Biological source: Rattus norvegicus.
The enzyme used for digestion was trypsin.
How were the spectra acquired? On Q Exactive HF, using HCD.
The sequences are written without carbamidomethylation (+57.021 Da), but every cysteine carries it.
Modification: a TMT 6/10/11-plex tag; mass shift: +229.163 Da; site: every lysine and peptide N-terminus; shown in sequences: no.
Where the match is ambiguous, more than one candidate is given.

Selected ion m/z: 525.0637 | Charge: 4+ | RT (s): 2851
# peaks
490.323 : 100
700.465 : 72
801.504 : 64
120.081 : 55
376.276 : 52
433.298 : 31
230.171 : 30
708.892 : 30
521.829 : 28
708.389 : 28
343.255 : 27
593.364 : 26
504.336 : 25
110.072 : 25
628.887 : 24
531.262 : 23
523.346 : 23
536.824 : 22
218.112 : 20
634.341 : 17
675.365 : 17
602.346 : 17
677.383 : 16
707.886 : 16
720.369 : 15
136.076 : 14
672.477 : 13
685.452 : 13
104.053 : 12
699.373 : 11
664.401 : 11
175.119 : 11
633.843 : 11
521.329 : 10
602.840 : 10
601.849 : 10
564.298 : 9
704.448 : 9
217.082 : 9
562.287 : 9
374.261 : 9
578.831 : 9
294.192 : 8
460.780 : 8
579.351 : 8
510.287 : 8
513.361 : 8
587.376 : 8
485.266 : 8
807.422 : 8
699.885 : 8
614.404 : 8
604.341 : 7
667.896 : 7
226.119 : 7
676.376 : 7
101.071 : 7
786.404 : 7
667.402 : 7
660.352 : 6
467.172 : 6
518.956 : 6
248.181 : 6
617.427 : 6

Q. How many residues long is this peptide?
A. Residues: 15.

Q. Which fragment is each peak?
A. y1 +K = 376.276 | y2 +G = 433.298 | y3 +A = 504.336 | y4 +L = 617.427 | y5 +S = 704.448 | y6 +P = 801.504 | y9++ +AM[Oxidation]H = 578.831 | b1 +L = 343.255 | b2 +F = 490.323 | b3 +P = 587.376 | b4 +L = 700.465 | y7-H2O++ = 460.780 | y10-H2O++ = 633.843 | y10-NH3++ = 634.341 | imm(Q) = 101.071 | imm(M) = 104.053 | imm(H) = 110.072 | imm(F) = 120.081 | whole tag = 230.171

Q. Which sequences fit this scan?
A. LFPLIQAM[Oxidation]HPSLAGK
Conf.: 0.99
Runners-up: none in contention

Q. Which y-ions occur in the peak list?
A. y1, y2, y3, y4, y5, y6 and y9.

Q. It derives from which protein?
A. Polyadenylate-binding protein 1 (Pabpc1, Q9EPH8), residues 566 to 580.

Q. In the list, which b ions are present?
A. b1, b2, b3 and b4.

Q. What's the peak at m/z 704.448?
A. That peak, m/z 704.448, is y5: the last 5 residues (SLAGK), charge 1+.